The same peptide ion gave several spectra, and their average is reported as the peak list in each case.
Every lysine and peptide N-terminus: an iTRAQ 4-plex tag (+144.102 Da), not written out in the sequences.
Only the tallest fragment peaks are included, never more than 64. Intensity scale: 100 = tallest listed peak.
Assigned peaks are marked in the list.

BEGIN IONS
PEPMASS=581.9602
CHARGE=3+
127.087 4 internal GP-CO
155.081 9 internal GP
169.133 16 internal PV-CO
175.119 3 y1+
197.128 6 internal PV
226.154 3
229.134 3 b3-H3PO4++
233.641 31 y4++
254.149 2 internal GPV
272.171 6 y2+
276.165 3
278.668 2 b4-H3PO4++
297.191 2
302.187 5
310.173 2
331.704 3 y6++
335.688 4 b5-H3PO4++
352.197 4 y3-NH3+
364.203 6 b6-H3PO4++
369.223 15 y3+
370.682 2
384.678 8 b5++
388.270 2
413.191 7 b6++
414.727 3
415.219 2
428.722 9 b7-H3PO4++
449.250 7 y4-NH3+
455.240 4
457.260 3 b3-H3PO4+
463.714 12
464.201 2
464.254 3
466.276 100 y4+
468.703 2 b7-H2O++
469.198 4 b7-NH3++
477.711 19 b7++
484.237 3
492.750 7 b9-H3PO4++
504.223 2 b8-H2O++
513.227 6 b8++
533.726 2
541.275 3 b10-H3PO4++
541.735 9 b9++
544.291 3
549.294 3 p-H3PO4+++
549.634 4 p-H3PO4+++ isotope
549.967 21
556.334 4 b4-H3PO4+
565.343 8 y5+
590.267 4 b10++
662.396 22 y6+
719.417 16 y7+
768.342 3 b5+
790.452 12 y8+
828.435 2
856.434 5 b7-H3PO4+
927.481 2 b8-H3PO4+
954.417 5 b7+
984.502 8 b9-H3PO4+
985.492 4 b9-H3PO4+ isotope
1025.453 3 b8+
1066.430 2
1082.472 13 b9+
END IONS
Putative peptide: RSS(+79.97)VNGEAGPVPPPR [uncertain]; RS(+79.97)SVNGEAGPVPPPR [uncertain]
From protein: EH domain-binding protein 1-like protein 1 (Ehbp1l1, Q99MS7)
Position in protein: 1442-1456
Organism: Mus musculus

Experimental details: Species: Mus musculus. Ions fragmented via HCD.